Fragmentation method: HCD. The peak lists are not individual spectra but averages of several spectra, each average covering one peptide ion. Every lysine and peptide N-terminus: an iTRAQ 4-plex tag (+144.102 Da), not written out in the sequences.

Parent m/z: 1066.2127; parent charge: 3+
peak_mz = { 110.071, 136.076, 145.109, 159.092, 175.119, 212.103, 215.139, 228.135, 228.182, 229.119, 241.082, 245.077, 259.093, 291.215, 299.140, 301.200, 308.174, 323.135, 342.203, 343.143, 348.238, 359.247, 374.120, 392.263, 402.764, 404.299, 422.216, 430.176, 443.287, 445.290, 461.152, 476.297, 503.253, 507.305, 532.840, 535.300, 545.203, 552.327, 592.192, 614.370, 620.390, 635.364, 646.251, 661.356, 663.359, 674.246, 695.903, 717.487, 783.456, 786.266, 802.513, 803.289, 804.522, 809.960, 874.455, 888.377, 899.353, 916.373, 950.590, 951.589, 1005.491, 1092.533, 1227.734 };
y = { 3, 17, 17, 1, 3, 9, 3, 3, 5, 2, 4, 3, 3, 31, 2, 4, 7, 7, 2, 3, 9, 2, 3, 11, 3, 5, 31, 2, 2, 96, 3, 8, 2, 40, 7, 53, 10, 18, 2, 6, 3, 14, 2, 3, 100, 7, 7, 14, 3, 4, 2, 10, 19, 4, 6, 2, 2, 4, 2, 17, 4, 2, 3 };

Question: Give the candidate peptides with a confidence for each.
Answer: YNIQPNMSDEEIIDYYLFSKPGK, 0.99

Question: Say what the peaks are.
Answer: 291.215 y1; 348.238 y2; 445.290 y3; 717.487 y4; 359.247 y4 2+; 804.522 y5; 402.764 y5 2+; 951.589 y6; 476.297 y6 2+; 532.840 y7 2+; 1227.734 y8; 614.370 y8 2+; 695.903 y9 2+; 809.960 y11 2+; 308.174 b1; 422.216 b2; 535.300 b3; 663.359 b4; 874.455 b6; 1005.491 b7; 1092.533 b8; 507.305 a3; 635.364 a4; 212.103 int PN; 228.135 int NI; 229.119 int ID; 241.082 int EE-H2O; 245.077 int DE; 259.093 int EE; 342.203 int IID; 343.143 int PNM; 374.120 int DEE; 430.176 int PNMS; 461.152 int SDEE; 545.203 int PNMSD; 620.390 int LFSK; 674.246 int PNMSDE; 136.076 imm Y; 145.109 whole tag

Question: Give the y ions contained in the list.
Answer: y1, y2, y3, y4, y5, y6, y7, y8, y9 and y11.

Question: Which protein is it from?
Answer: Adenosine deaminase (ADA, Q8IJA9), residues 65 to 87.

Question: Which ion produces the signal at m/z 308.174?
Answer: mz=308.174; ion=b1; description=the first residue (Y), charge 1+

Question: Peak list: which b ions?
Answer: b1, b2, b3, b4, b6, b7 and b8.